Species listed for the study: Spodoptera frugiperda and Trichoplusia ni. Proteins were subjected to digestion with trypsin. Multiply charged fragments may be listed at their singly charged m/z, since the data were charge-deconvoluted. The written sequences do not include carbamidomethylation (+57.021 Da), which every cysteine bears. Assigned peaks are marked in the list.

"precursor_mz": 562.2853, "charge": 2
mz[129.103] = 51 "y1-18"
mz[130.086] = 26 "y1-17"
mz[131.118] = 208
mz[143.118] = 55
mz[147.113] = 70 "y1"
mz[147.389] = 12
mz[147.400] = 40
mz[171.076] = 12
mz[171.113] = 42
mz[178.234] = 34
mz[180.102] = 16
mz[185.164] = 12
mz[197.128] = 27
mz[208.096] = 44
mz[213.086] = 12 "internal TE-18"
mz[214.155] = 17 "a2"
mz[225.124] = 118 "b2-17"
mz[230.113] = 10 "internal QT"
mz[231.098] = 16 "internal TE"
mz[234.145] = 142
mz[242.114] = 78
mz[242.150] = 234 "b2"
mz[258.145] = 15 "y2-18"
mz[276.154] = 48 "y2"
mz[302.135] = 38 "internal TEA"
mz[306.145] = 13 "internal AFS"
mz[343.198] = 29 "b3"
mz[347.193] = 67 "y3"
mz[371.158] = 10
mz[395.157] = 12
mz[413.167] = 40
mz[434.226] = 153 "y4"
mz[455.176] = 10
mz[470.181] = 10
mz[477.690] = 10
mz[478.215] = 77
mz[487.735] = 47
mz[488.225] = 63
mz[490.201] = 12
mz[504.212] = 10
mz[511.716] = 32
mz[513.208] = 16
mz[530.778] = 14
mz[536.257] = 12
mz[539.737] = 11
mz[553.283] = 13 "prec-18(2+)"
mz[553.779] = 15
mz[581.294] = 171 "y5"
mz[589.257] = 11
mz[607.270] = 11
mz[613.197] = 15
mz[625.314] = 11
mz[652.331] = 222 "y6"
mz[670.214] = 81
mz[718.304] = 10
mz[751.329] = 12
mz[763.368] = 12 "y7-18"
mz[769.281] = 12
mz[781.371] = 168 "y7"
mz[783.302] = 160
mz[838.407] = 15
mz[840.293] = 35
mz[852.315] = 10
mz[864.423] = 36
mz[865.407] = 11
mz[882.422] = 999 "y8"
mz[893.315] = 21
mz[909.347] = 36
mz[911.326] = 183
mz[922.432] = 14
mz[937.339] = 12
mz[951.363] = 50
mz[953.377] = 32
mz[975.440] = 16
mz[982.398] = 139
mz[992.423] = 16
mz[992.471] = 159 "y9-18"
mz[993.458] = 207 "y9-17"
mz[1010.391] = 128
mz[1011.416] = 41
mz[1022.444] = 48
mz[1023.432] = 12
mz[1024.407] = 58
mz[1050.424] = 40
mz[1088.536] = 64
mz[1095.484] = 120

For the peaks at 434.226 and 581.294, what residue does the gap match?
The interval measures 147.068 and matches phenylalanine (F), residue mass 147.068.

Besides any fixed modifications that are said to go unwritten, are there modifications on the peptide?
No, none to report.

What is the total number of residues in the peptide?
The peptide is 10 residues long.

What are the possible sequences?
LQTEAFSAEK
Estimated probability: 99%

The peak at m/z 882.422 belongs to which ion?
That's y8 at m/z 882.422, in other words the last 8 residues (TEAFSAEK), charge 1+.

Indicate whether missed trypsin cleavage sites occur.
No missed cleavages.